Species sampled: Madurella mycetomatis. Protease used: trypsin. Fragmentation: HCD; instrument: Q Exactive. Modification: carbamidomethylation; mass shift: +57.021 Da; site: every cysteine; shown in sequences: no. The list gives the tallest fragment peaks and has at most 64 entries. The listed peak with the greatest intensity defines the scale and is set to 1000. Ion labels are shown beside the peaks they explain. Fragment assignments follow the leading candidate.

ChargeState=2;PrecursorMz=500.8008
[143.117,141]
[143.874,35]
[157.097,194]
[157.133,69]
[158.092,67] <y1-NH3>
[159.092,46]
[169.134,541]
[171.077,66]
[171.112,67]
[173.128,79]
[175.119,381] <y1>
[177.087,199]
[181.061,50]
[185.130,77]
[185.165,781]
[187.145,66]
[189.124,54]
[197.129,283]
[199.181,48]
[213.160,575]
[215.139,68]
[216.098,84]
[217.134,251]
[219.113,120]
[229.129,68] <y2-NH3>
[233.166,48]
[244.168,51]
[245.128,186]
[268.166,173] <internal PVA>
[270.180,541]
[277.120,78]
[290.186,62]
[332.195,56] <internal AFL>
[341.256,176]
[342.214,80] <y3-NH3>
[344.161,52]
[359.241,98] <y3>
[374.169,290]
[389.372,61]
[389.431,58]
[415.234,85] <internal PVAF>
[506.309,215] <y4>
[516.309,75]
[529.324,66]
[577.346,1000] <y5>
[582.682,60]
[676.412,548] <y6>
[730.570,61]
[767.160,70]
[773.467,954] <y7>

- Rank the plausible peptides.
  AGVPVAFLAR (confidence 0.99)

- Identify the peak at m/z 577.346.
  m/z 577.346: y5, the last 5 residues (AFLAR), charge 1+.